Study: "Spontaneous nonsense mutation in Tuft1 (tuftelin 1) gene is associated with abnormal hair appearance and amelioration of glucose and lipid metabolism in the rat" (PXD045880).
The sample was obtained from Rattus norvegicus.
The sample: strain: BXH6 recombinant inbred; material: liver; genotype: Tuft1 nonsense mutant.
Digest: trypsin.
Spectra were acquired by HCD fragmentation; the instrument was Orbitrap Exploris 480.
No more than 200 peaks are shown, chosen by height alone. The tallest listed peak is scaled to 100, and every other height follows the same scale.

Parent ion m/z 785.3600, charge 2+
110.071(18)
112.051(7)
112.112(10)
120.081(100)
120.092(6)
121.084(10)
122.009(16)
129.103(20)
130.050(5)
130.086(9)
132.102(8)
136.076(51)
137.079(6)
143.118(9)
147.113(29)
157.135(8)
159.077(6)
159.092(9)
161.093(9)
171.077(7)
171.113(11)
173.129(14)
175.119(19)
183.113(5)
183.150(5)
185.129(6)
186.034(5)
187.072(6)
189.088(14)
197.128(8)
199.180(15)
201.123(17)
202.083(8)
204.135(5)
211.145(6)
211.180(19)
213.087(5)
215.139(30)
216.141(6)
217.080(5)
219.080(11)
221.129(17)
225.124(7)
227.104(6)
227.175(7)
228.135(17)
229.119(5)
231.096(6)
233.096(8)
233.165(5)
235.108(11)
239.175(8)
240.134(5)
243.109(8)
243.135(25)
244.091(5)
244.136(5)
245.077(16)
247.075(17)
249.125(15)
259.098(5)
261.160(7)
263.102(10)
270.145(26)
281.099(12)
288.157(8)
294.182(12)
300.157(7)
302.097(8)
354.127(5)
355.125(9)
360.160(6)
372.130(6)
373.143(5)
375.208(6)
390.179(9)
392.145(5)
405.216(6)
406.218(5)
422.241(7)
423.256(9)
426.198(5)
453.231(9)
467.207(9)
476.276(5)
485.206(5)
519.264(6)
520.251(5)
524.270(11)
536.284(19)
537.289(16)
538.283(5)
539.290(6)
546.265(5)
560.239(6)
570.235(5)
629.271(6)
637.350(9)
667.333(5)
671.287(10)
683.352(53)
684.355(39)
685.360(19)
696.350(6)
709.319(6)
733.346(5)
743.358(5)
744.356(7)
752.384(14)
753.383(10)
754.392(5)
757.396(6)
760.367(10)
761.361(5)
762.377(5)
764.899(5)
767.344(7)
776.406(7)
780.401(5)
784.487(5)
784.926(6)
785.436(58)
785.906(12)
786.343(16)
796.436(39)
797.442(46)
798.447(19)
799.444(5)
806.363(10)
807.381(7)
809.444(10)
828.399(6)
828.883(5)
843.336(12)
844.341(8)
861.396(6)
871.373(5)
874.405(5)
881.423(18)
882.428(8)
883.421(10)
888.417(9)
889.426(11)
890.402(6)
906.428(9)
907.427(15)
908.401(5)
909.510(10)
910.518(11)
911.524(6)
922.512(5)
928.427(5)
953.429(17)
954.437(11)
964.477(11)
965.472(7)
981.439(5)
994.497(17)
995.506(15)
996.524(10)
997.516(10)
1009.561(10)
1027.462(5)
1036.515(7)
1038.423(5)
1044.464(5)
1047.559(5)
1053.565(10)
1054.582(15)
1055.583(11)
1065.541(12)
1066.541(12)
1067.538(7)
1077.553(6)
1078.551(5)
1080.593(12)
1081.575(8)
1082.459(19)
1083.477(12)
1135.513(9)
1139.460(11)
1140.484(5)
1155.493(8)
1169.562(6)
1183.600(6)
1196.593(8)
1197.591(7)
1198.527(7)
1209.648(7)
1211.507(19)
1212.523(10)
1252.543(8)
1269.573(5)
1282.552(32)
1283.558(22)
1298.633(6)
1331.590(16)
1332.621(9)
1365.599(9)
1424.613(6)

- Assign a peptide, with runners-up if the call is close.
  - TSVAEEFC(mmts)SFYLK (prob. 90%)

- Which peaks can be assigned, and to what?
  120.081: immonium F, 121.084: immonium F isotope, 129.103: y1-H2O, 130.086: y1-NH3, 136.076: immonium Y, 137.079: immonium Y isotope, 147.113: y1, 161.093: a2, 171.077: b2-H2O, 189.088: b2, 270.145: b3-H2O, 288.157: b3, 300.157: VAE internal, 423.256: y3, 806.363: y6, 953.429: y7, 954.437: y7 isotope, 1082.459: y8, 1211.507: y9, 1282.552: y10, 1283.558: y10 isotope